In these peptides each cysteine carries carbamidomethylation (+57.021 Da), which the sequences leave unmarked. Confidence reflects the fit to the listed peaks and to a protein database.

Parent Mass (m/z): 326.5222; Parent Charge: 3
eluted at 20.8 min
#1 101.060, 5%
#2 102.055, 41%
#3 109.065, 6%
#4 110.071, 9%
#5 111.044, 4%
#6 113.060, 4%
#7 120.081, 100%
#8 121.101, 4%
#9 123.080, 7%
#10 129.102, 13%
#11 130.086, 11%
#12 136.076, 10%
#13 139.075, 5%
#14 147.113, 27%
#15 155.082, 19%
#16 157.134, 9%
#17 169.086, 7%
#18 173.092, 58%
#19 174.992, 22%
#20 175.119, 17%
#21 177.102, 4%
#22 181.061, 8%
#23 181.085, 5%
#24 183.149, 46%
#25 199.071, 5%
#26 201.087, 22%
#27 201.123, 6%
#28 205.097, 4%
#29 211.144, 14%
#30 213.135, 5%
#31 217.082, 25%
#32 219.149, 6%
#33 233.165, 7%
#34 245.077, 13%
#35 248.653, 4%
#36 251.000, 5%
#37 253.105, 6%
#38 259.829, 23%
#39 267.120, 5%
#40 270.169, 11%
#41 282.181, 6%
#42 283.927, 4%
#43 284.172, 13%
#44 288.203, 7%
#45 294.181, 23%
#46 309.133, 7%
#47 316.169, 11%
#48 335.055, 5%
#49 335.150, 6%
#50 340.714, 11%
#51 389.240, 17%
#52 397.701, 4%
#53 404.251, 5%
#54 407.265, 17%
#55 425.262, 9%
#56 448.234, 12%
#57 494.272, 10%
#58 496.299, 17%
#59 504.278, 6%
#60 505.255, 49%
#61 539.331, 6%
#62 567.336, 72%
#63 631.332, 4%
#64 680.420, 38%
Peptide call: AEPLAAHLR
Match confidence: very high, 99%
Chemical formula: C43H72N14O12; Error: -0.7 ppm; Cleavages seen: 7 of 8; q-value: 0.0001; Protein: Cyclic nucleotide-binding domain-containing protein (C0Q91_08775, A0A126Y1U2); Residues: 202-210; Taxon: Streptomyces albidoflavus; Measured neutral mass: 976.545 Da
Annotation: 102.055 is Imm-E, 110.071 is Imm-H, 173.092 is a2, 175.119 is y1, 201.087 is b2, 213.135 is y3^2+, 248.653 is y4^2+, 259.829 is y7^3+, 282.181 is internal-PLA, 284.172 is y5^2+, 288.203 is y2, 340.714 is y6^2+, 389.240 is y7^2+, 425.262 is y3, 496.299 is y4, 567.336 is y5, 680.420 is y6

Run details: Enzyme: trypsin. Spectra were recorded on Orbitrap Exploris 480 using HCD fragmentation.